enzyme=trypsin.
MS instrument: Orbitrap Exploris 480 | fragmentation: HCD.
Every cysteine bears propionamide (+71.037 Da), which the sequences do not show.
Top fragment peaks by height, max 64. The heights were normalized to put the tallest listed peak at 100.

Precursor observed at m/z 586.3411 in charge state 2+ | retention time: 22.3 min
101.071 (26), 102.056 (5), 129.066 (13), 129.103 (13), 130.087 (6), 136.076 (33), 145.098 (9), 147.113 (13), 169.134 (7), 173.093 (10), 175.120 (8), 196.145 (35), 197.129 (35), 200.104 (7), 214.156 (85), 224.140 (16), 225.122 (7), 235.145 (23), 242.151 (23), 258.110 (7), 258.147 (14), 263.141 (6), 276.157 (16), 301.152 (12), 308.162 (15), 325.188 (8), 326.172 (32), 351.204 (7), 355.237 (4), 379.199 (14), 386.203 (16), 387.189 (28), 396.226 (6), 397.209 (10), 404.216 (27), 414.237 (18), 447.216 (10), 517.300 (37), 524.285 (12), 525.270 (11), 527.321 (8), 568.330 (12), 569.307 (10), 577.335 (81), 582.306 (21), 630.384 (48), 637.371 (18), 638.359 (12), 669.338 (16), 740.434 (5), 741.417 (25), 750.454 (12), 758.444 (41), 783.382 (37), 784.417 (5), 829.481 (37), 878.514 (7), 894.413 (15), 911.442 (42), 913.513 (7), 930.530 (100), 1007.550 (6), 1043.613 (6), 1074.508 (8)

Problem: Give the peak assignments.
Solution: 147.113 = y1; 276.157 = y2; 404.216 = y3; 517.300 = y4; 630.384 = y5; 758.444 = y6; 829.481 = y7; 930.530 = y8; 1043.613 = y9; 242.151 = b2; 414.237 = b4; 129.103 = y1-H2O; 130.087 = y1-NH3; 258.147 = y2-H2O; 386.203 = y3-H2O; 387.189 = y3-NH3; 740.434 = y6-H2O; 741.417 = y6-NH3; 224.140 = b2-H2O; 225.122 = b2-NH3; 325.188 = b3-H2O; 326.172 = b3-NH3; 396.226 = b4-H2O; 397.209 = b4-NH3; 524.285 = b5-H2O; 525.270 = b5-NH3; 637.371 = b6-H2O; 638.359 = b6-NH3; 750.454 = b7-H2O; 878.514 = b8-H2O; 1007.550 = b9-H2O; 101.071 = a1; 214.156 = a2; 577.335 = p-H2O^2; 145.098 = int. TA-CO; 173.093 = int. TA; 200.104 = int. AQ; 258.110 = int. QE; 301.152 = int. TAQ; 355.237 = int. QLI; 102.056 = immonium E

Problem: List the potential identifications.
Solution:
  QITAQLIQEK [0.99]
Probably co-isolated: VYQNSPFYR (2+, m/z 587.29): 175.120 = y1; 263.141 = b2; 582.306 = y4; 669.338 = y5; 783.382 = y6; 911.442 = y7; 1074.508 = y8